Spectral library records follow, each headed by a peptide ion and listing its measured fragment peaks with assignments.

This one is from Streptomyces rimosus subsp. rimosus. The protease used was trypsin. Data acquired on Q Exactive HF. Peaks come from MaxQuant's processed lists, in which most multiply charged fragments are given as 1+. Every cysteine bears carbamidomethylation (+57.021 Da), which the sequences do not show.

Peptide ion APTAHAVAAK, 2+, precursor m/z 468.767
70.0661 100 immonium P
72.0815 7 immonium V
74.0605 14 immonium T
84.0816 49 immonium K-NH3
86.0971 8
101.1078 4 immonium K
106.0459 9
110.0720 53 immonium H
112.0872 8
129.1028 50 y1-H2O
130.0868 33 y1-NH3
130.2867 3
141.1028 46 a2
145.0973 3
147.1132 54 y1
155.0813 3
169.0976 21 b2
171.1128 8 int AV
175.1193 13
189.0871 4
191.0814 16
199.1082 9 int PT
200.1388 5 y2-H2O
209.1039 14 int AH
218.1498 12 y2
235.1202 5
244.1666 5
252.1351 11 b3-H2O
270.1113 4
270.1451 12 b3
272.1720 7
289.1881 8 y3
298.6794 7 y6^2+
308.1740 7 int HAV
324.6771 10 b7^2+
334.1995 5 y7^2+
341.1832 6 b4
341.2217 3
375.7150 8 y8-H2O^2+
379.2102 10 int AHAV
381.1874 4 int TAHA
388.2576 6 y4
400.6849 6
407.1978 3
422.7008 6
428.7018 3
450.2474 11
459.2938 6 y5
478.2343 4
480.2580 8
521.2870 5
551.2937 4
596.3503 22 y6
622.3389 4
648.3469 8 b7
667.3883 13 y7
719.3792 6 b8
759.9198 3
768.4379 44 y8
778.4225 8
818.3770 24
830.3760 30
865.4913 67 y9
937.4851 12
Reliability: confident, 99%